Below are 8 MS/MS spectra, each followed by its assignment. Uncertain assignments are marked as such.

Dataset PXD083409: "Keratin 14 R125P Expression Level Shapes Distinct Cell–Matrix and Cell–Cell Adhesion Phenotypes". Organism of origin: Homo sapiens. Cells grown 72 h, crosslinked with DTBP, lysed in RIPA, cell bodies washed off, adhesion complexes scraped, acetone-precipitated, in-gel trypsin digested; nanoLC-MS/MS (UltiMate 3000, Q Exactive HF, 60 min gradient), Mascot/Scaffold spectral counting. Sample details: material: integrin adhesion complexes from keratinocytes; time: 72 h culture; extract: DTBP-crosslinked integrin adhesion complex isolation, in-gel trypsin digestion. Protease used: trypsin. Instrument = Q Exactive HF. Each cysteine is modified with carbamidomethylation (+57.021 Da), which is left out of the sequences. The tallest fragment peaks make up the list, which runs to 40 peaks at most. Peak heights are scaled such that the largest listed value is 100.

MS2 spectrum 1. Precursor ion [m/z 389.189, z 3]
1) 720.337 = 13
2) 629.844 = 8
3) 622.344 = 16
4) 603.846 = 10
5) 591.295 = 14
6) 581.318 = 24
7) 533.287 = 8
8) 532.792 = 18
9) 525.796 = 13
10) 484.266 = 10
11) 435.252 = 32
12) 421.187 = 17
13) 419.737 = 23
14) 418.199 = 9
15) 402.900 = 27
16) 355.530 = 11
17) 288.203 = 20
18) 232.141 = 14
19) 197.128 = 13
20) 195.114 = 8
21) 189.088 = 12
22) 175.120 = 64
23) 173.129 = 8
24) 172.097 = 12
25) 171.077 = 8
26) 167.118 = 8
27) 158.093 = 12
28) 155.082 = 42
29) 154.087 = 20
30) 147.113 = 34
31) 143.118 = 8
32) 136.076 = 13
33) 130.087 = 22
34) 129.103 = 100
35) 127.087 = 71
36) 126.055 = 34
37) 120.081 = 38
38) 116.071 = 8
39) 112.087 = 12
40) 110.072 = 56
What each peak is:
- 175.12: y1+
- 421.19: y3+
- 591.30: y5+
- 720.34: y6+
- 158.09: y1-NH3+
- 189.09: a2+
- 112.09: R-NH3 immonium
Peptide call: SETKEAVMDR
Match probability: 0.90
Formula: C46H80N14O19S
Calculated mass: 1164.5445 Da
Source protein: Laminin subunit alpha-3 (LAMA3, Q16787)
Species: Homo sapiens

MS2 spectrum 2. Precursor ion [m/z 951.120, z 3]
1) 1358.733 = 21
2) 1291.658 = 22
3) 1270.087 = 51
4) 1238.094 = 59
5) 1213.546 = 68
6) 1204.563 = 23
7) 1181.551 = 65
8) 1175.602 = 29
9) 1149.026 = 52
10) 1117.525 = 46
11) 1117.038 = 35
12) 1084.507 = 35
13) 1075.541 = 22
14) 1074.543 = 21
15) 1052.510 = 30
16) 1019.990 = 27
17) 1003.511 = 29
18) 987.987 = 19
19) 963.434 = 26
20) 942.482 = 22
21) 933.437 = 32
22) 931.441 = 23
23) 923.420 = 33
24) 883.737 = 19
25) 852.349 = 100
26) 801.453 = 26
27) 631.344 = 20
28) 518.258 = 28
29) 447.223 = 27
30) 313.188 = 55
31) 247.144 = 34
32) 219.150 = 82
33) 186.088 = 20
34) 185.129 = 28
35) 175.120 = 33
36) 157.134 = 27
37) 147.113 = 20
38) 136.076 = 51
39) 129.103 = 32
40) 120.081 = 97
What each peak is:
- 175.12: y1+
- 963.43: y15++
- 1019.99: y16++
- 1084.51: y17++
- 1149.03: y18++
- 1213.55: y19++
- 1270.09: y20++
- 185.13: b2+
- 313.19: b3+
- 931.44: y15-CH4SO++
- 987.99: y16-CH4SO++
- 1052.51: y17-CH4SO++
- 1181.55: y19-CH4SO++
- 1238.09: y20-CH4SO++
- 157.13: a2+
- 120.08: F immonium
Peptide call: IAQLEEELEEEQSNM(ox)ELLNDRFR
Match probability: 0.90
Formula: C119H191N33O46S
Calculated mass: 2850.3342 Da
Source protein: Myosin-10 (MYH10, P35580)
Species: Homo sapiens

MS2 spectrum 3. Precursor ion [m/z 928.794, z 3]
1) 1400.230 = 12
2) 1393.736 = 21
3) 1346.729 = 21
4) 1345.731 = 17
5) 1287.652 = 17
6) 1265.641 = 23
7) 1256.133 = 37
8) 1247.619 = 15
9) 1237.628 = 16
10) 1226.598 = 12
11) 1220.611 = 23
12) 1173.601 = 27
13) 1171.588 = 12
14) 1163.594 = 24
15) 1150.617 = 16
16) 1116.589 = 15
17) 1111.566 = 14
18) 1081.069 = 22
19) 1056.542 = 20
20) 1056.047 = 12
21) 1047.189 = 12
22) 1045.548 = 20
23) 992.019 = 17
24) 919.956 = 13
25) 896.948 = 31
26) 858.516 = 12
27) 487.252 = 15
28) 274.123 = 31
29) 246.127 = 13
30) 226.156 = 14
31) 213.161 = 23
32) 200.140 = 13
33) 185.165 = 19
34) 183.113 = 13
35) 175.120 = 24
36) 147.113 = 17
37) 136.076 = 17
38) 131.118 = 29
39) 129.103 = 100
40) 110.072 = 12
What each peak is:
- 175.12: y1+
- 858.52: y7+
- 1150.62: y9+
- 1265.64: y10+
- 1393.74: y11+
- 992.02: y16++
- 1056.05: y17++
- 1163.59: y19++
- 1220.61: y20++
- 1256.13: y21++
- 274.12: b2+
- 200.14: y3-NH3++
- 1111.57: y18-NH3++
- 246.13: a2+
- 136.08: Y immonium
- 1056.54: y17++ 13C
Peptide call: ICANSQQYQQAVKDYELEAEKLR
Match probability: 0.90
Formula: C119H190N34O41S
Calculated mass: 2783.3548 Da
Source protein: Periplakin (PPL, O60437)
Species: Homo sapiens

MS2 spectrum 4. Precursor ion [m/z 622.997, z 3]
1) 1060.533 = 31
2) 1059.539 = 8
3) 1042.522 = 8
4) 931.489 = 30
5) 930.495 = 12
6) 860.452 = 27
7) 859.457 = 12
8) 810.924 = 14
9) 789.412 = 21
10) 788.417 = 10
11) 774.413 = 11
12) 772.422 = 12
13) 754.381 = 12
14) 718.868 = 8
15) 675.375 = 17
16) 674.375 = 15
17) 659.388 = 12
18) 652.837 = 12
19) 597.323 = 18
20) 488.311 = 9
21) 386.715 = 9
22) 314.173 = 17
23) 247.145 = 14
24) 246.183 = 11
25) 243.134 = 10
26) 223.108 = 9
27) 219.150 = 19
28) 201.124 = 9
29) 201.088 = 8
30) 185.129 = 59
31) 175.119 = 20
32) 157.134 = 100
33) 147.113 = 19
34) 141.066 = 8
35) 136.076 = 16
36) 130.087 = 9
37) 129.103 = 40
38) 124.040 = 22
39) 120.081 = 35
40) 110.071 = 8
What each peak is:
- 175.12: y1+
- 597.32: y10++
- 718.87: y12++
- 754.38: y13++
- 810.92: y14++
- 247.15: b2+
- 652.84: y11-NH3++
- 219.15: a2+
- 314.17: internal-IEA
- 120.08: F immonium
Peptide call: VFLADQPIEAPEEPRR
Match probability: 0.90
Formula: C83H131N23O26
Calculated mass: 1865.9636 Da
Source protein: Utrophin (UTRN, P46939)
Species: Homo sapiens

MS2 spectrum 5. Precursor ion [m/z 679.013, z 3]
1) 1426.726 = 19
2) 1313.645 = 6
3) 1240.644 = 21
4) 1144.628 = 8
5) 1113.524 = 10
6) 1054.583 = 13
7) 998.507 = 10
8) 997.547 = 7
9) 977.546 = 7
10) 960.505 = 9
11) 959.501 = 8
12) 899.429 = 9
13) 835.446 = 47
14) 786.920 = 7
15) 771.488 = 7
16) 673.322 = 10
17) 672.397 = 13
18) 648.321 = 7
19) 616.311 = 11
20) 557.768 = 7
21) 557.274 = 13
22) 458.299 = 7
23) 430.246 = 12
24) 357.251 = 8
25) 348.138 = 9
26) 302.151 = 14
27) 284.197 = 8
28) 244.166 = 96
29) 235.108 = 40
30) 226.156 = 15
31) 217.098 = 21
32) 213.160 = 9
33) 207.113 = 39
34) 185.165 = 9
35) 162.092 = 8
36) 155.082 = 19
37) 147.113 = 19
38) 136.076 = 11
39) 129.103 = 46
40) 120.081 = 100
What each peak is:
- 147.11: y1+
- 244.17: y2+
- 357.25: y3+
- 458.30: y4+
- 672.40: y6+
- 1054.58: y10+
- 1240.64: y12+
- 786.92: y15++
- 835.45: y16++
- 235.11: b2+
- 129.10: y1-H2O+
- 226.16: y2-H2O+
- 217.10: b2-H2O+
- 348.14: b3-H2O+
- 673.32: b13-H2O++
- 207.11: a2+
- 155.08: internal-PG
- 302.15: internal-PGF
- 430.25: internal-PGFK
- 616.31: internal-PGFKGE
- 120.08: F immonium
Peptide call: FSMPGFKGEGPEVDVTLPK
Match probability: 0.99
Formula: C93H143N21O28S
Calculated mass: 2034.0132 Da
Source protein: Neuroblast differentiation-associated protein AHNAK (AHNAK, Q09666)
Species: Homo sapiens

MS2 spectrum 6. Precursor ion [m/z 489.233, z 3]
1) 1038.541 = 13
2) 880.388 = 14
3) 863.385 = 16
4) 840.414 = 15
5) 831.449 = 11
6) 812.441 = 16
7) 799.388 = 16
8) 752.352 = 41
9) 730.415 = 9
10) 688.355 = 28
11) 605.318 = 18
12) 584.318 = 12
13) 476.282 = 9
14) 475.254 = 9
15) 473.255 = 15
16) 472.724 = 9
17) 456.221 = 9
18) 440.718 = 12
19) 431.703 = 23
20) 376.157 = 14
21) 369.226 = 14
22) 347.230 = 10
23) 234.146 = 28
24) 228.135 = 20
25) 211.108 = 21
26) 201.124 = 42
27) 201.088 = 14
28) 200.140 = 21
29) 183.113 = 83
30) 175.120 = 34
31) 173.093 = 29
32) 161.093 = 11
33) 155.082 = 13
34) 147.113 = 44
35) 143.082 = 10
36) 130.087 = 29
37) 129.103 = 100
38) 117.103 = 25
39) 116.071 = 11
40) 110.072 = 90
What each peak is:
- 147.11: y1+
- 201.09: b2+
- 129.10: y1-H2O+
- 130.09: y1-NH3+
- 173.09: a2+
Peptide call: AEEAM(ox)QEASDLKK
Match probability: 0.60
Next best: NSLTFPDDNDISK [0.20]
More than one peptide fits the precursor and some of the fragments.

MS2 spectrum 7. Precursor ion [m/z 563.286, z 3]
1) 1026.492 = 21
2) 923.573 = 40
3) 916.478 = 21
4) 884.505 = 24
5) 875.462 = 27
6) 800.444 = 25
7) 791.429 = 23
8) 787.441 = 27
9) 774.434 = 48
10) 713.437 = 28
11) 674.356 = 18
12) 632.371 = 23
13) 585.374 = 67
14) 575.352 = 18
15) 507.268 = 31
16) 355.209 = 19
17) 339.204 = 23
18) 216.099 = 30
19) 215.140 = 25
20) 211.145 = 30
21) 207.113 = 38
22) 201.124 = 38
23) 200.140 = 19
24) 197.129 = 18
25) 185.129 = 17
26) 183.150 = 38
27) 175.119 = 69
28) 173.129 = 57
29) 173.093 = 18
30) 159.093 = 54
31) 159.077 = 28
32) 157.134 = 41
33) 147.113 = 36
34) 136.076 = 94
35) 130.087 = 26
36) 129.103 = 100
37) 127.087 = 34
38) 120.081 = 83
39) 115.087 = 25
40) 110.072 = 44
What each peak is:
- 175.12: y1+
- 632.37: y5+
- 875.46: y7+
- 159.09: W immonium
Peptide call: DGVWNLQNEVTKER
Match probability: 0.60

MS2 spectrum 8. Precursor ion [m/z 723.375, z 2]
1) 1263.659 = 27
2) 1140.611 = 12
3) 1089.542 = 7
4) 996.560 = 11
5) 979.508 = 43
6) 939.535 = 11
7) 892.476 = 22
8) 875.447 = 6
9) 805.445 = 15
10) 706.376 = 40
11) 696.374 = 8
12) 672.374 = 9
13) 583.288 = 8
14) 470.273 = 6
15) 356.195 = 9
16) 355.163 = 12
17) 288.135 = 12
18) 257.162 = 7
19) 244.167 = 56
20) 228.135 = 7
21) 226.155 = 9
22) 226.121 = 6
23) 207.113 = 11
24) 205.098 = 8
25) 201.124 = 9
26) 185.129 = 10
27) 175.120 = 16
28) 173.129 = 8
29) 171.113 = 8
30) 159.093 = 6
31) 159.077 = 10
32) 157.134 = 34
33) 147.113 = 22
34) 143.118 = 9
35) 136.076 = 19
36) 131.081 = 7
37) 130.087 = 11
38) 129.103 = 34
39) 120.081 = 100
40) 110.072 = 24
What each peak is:
- 147.11: y1+
- 244.17: y2+
- 672.37: y5+
- 939.54: y8+
- 470.27: y8++
- 996.56: y9+
- 1140.61: y11+
- 159.08: b2+
- 129.10: y1-H2O+
- 130.09: y1-NH3+
- 226.16: y2-H2O+
- 288.14: b3-H2O+
- 131.08: a2+
- 143.12: internal-AV-CO
- 171.11: internal-AV
- 205.10: internal-FG
- 226.12: internal-GPA
- 583.29: internal-PAVEW
- 696.37: internal-PAVEWI
- 120.08: F immonium
- 159.09: W immonium
Peptide call: ASFGSGPAVEWIPK
Match probability: 0.99
Formula: C68H100N16O19
Calculated mass: 1444.7351 Da
Source protein: A disintegrin and metalloproteinase with thrombospondin motifs 1 (ADAMTS1, Q9UHI8)
Species: Homo sapiens